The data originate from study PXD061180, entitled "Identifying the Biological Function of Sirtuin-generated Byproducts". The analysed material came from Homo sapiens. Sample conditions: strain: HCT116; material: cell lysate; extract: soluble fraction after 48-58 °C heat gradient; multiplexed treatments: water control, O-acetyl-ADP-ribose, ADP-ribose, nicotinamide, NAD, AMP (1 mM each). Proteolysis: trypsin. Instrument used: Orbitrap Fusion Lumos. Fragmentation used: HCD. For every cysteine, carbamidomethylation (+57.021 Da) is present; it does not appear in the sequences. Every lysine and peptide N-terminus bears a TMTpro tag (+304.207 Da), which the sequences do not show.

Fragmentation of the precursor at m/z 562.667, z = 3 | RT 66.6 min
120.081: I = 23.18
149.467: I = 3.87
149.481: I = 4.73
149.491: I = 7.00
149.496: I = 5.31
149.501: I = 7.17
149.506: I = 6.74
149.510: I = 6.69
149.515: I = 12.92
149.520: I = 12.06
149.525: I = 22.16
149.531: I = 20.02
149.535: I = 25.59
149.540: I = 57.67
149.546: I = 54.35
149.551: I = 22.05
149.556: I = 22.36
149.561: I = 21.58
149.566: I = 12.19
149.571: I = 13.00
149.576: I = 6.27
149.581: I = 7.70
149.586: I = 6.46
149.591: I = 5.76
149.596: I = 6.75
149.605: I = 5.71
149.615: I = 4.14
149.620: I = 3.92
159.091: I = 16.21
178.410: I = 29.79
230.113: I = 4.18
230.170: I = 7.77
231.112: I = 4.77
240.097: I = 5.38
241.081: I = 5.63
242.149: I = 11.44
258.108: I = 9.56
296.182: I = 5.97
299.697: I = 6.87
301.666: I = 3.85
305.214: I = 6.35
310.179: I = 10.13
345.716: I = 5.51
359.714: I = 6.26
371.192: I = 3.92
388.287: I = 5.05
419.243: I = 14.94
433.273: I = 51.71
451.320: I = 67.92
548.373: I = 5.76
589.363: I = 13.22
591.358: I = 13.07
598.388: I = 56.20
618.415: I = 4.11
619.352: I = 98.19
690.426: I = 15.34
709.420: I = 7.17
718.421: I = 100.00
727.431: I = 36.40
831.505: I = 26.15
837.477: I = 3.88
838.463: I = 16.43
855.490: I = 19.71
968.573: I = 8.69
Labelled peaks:
- 451.320: y(1)
- 598.388: y(2)
- 299.697: y(2)²⁺
- 727.431: y(3)
- 855.490: y(4)
- 968.573: y(5)
- 433.273: b(1)
- 619.352: b(2)
- 718.421: b(3)
- 831.505: b(4)
- 709.420: y(3)-H2O
- 837.477: y(4)-H2O
- 838.463: y(4)-NH3
- 419.243: y(4)-H2O²⁺
- 591.358: a(2)
- 690.426: a(3)
- 230.113: int QE-CO
- 240.097: int QE-H2O
- 242.149: int IQ
- 258.108: int QE
- 371.192: int IQE
- 120.081: immonium F
- 159.091: immonium W
- 305.214: whole tag
Shortlist:
- QWVIQEFK (99%)
PTMs: only the fixed ones
Calculated monoisotopic mass: 1684.9798 Da
Intensity explained: 56%
Bonds covered: 7 of 7
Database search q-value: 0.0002
Species: Homo sapiens
Precursor neutral mass: 1684.979 Da